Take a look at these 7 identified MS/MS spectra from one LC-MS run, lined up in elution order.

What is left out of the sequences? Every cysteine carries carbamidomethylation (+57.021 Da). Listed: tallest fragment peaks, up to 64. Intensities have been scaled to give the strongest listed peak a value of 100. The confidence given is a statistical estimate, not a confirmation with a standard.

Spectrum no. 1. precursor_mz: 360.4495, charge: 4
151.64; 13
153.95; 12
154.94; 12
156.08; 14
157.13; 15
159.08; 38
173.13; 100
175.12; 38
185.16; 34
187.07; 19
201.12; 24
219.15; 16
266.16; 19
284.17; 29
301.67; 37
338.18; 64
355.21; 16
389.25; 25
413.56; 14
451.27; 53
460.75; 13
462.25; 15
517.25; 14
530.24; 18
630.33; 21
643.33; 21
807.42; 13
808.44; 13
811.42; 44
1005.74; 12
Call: TVGEIKPALMDHK (prob. 90%)
Precursor error: +2.7 ppm
Explained intensity: 35%
Bonds covered: 5 of 12
Peak annotations:
- a2+, 173.13
- b2+, 201.12
- y2-H2O+, 266.16
- y2+, 284.17
- y11+++, 413.56
- y4+, 530.24
- y5+, 643.33
- y7+, 811.42

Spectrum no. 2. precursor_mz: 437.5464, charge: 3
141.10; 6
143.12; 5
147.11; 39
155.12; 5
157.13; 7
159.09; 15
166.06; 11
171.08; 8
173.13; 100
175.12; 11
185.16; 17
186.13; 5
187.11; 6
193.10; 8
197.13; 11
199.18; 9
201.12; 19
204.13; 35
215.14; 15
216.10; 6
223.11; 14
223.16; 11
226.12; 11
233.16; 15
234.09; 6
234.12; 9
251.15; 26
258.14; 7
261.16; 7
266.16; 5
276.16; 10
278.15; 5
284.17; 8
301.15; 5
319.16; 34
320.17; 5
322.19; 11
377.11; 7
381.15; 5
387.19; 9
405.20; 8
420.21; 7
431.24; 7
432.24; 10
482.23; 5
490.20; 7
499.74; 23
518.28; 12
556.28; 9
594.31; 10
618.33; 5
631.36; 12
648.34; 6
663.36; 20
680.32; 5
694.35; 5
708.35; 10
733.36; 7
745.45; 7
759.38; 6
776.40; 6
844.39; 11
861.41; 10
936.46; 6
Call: LCTDINYFHK (prob. 90%)
Precursor error: +3.7 ppm
Explained intensity: 12%
Bonds covered: 7 of 9
Peak annotations:
- y1+, 147.11
- y2-H2O+, 266.16
- y2+, 284.17
- y3+, 431.24
- b4+, 490.20
- y4+, 594.31
- y5+, 708.35
- y7+, 936.46

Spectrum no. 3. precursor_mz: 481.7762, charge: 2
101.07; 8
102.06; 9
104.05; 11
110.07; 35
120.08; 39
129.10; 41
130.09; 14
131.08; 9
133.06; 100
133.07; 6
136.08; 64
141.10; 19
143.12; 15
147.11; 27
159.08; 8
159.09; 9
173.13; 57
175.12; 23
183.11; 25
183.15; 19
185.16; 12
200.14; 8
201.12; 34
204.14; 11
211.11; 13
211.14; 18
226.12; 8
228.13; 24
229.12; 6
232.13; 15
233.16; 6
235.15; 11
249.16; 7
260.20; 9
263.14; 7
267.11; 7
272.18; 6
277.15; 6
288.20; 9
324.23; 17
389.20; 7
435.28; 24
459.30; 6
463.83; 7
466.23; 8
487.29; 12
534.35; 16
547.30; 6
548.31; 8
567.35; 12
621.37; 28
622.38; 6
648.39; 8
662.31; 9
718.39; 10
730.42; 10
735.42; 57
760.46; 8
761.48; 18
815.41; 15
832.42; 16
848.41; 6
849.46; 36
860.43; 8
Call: LNNSVFLR (prob. 99%)
Precursor error: +3.5 ppm
Explained intensity: 27%
Bonds covered: 7 of 7
Peak annotations:
- imm(F), 120.08
- y1+, 175.12
- a2+, 200.14
- b2-NH3+, 211.11
- b2+, 228.13
- y2+, 288.20
- y3+, 435.28
- y4+, 534.35
- y5+, 621.37
- y6-NH3+, 718.39
- y6+, 735.42
- y7-NH3+, 832.42
- y7+, 849.46

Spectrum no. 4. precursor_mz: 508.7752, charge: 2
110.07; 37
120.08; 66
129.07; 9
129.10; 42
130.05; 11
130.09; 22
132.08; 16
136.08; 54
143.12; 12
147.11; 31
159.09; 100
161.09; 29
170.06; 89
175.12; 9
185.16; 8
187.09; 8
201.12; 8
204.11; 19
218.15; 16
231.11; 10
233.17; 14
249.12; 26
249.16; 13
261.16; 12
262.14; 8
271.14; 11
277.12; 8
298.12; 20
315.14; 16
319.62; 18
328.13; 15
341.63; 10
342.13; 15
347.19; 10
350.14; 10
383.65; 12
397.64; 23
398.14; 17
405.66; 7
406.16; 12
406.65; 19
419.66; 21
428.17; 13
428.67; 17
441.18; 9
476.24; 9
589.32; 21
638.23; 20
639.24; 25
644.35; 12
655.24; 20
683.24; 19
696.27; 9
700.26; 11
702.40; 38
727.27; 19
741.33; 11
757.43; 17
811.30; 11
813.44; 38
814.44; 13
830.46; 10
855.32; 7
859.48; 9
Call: WQIIEEAK (prob. 99%)
Precursor error: +2.0 ppm
Explained intensity: 30%
Bonds covered: 7 of 7
Peak annotations:
- y1-H2O+, 129.10
- y1-NH3+, 130.09
- y1+, 147.11
- imm(W), 159.09
- y2-NH3+, 201.12
- y2+, 218.15
- b2-NH3+, 298.12
- b2+, 315.14
- y3+, 347.19
- y4+, 476.24
- y5+, 589.32
- y6+, 702.40
- y7-NH3+, 813.44
- y7+, 830.46

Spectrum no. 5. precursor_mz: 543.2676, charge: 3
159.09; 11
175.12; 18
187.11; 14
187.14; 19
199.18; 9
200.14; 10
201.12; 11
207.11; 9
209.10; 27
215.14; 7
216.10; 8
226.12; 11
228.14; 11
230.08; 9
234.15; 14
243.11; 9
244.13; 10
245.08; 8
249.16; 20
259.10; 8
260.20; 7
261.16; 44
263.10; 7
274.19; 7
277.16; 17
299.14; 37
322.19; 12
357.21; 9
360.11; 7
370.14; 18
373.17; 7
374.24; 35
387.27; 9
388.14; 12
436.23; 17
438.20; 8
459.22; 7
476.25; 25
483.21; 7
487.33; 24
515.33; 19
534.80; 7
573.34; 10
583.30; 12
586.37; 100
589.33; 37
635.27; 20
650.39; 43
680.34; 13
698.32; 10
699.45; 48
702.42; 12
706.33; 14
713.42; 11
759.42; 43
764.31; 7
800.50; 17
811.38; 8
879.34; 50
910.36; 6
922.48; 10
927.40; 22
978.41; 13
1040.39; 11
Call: KEDFDEDVYIINK (prob. 99%)
Precursor error: +2.0 ppm
Explained intensity: 24%
Bonds covered: 8 of 12
Peak annotations:
- y2-NH3+, 244.13
- y2+, 261.16
- y3-NH3+, 357.21
- internal DED, 360.11
- b3+, 373.17
- y3+, 374.24
- y4+, 487.33
- b5+, 635.27
- y5+, 650.39
- b6+, 764.31
- b7+, 879.34
- b8+, 978.41
Likely also present: GDNTIAQLVR, 2+, precursor 543.80. Ions: y1+ 175.12, y2+ 274.19, y3+ 387.27, b4+ 388.14, y4+ 515.33, y5+ 586.37, y6+ 699.45, y7+ 800.50

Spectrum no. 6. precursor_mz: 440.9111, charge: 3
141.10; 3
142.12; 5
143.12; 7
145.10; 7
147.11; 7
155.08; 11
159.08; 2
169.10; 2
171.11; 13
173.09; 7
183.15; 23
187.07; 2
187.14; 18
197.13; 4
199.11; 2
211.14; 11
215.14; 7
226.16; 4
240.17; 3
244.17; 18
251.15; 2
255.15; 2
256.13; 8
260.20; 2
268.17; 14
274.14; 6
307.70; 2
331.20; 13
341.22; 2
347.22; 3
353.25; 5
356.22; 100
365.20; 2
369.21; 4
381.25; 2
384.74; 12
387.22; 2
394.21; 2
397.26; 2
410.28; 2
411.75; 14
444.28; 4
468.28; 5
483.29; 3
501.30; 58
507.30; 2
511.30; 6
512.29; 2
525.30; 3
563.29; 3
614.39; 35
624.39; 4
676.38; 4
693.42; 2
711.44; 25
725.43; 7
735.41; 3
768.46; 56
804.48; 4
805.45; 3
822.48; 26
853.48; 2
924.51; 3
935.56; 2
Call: GEIPAEIVLHDK (prob. 90%)
Precursor error: +2.2 ppm
Explained intensity: 4%
Bonds covered: 6 of 11
Peak annotations:
- y1+, 147.11
- a2+, 159.08
- b2+, 187.07
- y9++, 511.30
- y4+, 512.29
- y7+, 853.48
- y8+, 924.51
Likely also present: ITATLPTINHLK, 3+, precursor 441.27. Ions: b2+ 215.14, y2+ 260.20, b4+ 387.22, y3+ 397.26, y5+ 624.39, y7+ 822.48

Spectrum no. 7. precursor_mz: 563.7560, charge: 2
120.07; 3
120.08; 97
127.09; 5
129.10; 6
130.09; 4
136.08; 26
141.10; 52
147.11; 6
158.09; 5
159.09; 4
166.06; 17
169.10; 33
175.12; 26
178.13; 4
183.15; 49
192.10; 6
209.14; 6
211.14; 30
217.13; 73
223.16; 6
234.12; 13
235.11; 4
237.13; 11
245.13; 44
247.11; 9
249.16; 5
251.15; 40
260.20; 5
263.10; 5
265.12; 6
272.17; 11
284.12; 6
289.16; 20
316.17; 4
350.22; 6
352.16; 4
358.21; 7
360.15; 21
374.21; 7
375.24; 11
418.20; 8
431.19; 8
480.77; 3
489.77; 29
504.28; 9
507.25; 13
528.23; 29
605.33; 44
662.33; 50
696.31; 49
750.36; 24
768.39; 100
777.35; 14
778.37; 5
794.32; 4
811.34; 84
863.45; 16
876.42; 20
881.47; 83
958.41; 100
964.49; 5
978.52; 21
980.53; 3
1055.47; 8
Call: APFDMFENR (prob. 99%)
Precursor error: +5.4 ppm
Explained intensity: 38%
Bonds covered: 7 of 8
Peak annotations:
- imm(F), 120.08
- a2+, 141.10
- y1-NH3+, 158.09
- b2+, 169.10
- y1+, 175.12
- y2+, 289.16
- b3+, 316.17
- internal PFD, 360.15
- y3+, 418.20
- b4+, 431.19
- y8++, 528.23
- y5+, 696.31
- y6-NH3+, 794.32
- y6+, 811.34
- y7+, 958.41
- y8+, 1055.47

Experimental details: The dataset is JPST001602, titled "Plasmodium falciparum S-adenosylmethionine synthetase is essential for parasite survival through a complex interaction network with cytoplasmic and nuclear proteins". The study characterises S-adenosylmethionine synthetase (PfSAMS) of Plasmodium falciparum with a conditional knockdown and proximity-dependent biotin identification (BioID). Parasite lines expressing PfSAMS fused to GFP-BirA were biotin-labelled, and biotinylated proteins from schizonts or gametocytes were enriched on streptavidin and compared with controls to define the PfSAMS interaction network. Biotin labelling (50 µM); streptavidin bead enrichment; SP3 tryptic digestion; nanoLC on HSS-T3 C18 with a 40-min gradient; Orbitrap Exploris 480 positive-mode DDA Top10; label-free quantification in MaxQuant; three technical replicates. Proteins were proteolysed with trypsin. Fragment ions were generated by HCD.